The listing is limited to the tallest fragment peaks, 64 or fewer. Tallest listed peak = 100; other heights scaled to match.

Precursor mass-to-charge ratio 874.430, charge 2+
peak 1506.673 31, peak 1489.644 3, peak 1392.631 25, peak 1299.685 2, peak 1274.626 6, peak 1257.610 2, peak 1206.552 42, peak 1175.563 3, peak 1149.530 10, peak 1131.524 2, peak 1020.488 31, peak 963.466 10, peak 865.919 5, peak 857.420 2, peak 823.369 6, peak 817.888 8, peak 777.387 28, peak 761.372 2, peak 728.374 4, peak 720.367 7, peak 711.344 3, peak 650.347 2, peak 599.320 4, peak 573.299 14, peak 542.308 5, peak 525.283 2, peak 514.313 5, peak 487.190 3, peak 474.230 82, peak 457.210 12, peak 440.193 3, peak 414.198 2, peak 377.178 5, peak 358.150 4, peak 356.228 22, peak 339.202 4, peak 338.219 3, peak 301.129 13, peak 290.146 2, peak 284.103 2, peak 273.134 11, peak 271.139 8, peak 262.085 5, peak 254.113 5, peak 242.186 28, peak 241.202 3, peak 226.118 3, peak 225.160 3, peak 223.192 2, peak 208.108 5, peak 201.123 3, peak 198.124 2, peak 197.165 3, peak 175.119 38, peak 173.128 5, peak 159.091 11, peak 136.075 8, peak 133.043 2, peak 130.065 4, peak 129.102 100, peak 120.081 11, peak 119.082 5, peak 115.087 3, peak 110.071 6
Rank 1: LKNWGEGWGFVPSDR (high, 99%)
Modifications: none
Molecular formula: C81H114N22O22
Calculated monoisotopic mass: 1746.8478 Da
From protein: Pancreatic alpha-amylase (AMY2A, P04746)
Protein positions: 292-306
Species: Homo sapiens
Measured neutral mass: 1746.845 Da
Fragment ions: immonium F = 120.081, immonium W = 159.091, y1 = 175.119, b2-NH3 = 225.160, b2 = 242.186, NW-CO internal = 273.134, y2 = 290.146, NW internal = 301.129, b3-H2O = 338.219, b3-NH3 = 339.202, b3 = 356.228, NWG internal = 358.150, y3 = 377.178, y4 = 474.230, NWGE internal = 487.190, a4 = 514.313, b4-NH3 = 525.283, b4 = 542.308, y5 = 573.299, b6-NH3 = 711.344, y6 = 720.367, b6 = 728.374, y7 = 777.387, y14++ = 817.888, p-NH3++ = 865.919, y8 = 963.466, y9 = 1020.488, y10-H2O = 1131.524, y10 = 1149.530, b10 = 1175.563, y11 = 1206.552, b11-NH3 = 1257.610, b11 = 1274.626, y12 = 1392.631, y13-NH3 = 1489.644, y13 = 1506.673

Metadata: Sample species: Homo sapiens. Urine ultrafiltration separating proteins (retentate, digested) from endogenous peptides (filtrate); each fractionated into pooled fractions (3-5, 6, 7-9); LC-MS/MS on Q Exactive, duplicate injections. The sample: material: urine; clinical group: healthy; extract: protein fraction (ultrafiltration retentate, digested); fraction: fraction 7-9; method: LC-MS/MS, Q Exactive. How were the ions fragmented? By HCD.